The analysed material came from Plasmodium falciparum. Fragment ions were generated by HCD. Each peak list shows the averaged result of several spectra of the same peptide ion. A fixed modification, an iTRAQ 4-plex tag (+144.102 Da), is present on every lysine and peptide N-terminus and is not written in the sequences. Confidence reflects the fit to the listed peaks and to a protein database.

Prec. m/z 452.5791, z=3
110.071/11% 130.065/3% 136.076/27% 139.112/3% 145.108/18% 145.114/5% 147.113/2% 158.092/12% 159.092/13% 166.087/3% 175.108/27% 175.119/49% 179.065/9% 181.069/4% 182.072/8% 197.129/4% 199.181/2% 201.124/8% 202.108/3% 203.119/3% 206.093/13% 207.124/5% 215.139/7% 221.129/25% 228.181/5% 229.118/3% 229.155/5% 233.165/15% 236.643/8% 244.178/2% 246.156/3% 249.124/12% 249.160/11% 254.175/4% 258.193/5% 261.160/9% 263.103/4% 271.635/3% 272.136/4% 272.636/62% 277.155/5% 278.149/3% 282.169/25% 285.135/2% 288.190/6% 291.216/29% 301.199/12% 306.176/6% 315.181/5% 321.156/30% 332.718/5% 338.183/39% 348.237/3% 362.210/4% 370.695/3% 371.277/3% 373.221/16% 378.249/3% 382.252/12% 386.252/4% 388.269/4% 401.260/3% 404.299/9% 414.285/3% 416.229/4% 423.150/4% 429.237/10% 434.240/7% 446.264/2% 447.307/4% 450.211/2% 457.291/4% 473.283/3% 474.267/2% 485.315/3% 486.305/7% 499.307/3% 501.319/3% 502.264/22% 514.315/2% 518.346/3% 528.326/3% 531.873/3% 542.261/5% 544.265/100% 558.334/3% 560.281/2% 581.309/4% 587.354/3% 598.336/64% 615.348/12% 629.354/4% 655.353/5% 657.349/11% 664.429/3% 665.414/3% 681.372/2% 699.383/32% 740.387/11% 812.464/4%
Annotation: y(1) = 175.119, y(2) = 338.183, y(4) = 598.336, y(5) = 699.383, y(6) = 812.464, b(1) = 282.169, b(2) = 429.237, b(3) = 544.265, b(3)^2+ = 272.636, b(4) = 657.349, y(1)-NH3 = 158.092, y(2)-NH3 = 321.156, y(3)-NH3 = 434.240, y(4)-NH3 = 581.309, y(5)-H2O = 681.372, b(5)-H2O = 740.387, b(5)-H2O^2+ = 370.695, a(1) = 254.175, a(4) = 629.354, IT-H2O internal = 197.129, DI-CO internal = 201.124, IT internal = 215.139, TF-CO internal = 221.129, DI internal = 229.118, FL-CO internal = 233.165, TF internal = 249.124, LY-CO internal = 249.160, FL internal = 261.160, FD internal = 263.103, LY internal = 277.155, ITF internal = 362.210, H immonium = 110.071, Y immonium = 136.076, tag ion = 145.108
Possible identities: {"HFDITFLYR": "near certain"}
Mods: only the fixed ones
Intensity explained: 63%